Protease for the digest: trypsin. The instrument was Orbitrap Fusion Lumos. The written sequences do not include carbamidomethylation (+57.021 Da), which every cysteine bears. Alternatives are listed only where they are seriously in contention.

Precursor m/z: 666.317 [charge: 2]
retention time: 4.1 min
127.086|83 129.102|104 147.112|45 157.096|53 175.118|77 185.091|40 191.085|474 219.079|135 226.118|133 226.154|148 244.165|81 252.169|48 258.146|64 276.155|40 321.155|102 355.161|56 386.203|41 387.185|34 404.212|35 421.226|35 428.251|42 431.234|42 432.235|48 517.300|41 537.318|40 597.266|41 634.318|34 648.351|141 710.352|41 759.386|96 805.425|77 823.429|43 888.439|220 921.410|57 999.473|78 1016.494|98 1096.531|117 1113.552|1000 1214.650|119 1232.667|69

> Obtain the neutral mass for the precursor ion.
Taking the proton mass 1.00728 off the m/z and then multiplying by 2 gives 1330.619 Da.

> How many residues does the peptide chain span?
It has 11 residues.

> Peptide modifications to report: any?
Yes, the peptide bears oxidation on M1.

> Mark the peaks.
129.102 = y1-H2O; 147.112 = y1; 191.085 = a2; 219.079 = b2; 226.118 = int PQ; 258.146 = y2-H2O; 276.155 = y2; 355.161 = int PQE; 386.203 = y3-H2O; 387.185 = y3-NH3; 404.212 = y3; 517.300 = y4; 634.318 = parent-CH4SO++; 888.439 = y7; 999.473 = y8-NH3; 1016.494 = y8; 1096.531 = y9-NH3; 1113.552 = y9

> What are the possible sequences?
M(+15.99)APQENQLQEK [very strong]

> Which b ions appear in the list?
b2.

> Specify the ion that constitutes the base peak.
m/z 1113.552 represents y9, namely the last 9 residues (PQENQLQEK), charge 1+.

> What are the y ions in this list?
y1, y2, y3, y4, y7, y8 and y9.

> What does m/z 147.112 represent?
It is y1 at m/z 147.112: the last residue (K), charge 1+.